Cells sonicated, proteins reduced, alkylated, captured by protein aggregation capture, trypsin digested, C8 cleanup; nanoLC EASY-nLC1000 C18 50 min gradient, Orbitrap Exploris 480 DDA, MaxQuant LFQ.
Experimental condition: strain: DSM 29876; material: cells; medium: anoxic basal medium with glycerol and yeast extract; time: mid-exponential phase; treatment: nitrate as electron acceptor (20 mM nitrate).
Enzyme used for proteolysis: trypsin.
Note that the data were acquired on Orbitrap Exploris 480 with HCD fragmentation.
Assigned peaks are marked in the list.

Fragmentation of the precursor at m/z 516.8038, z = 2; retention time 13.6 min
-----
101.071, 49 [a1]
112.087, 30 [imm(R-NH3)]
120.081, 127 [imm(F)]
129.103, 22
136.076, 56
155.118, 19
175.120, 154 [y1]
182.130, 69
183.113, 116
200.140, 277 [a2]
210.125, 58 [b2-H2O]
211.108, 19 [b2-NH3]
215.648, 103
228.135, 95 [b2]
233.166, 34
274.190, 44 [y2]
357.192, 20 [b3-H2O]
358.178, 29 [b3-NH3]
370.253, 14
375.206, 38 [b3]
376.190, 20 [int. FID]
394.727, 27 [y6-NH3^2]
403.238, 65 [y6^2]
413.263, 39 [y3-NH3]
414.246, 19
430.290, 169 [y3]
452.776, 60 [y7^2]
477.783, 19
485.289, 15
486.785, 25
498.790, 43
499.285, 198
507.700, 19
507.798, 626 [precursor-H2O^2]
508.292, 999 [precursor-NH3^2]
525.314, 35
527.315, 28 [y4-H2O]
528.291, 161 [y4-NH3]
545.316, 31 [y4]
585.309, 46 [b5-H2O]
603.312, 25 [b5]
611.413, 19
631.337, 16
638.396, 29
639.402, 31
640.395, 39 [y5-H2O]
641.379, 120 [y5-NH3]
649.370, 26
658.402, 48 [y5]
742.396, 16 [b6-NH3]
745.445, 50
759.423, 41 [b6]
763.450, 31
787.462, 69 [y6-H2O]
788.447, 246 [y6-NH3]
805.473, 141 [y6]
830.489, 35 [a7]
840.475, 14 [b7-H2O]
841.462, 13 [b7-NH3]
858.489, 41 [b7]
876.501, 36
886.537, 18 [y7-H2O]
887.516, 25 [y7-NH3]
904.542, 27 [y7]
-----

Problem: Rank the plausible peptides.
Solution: QVFIDRVR
Match probability: 0.99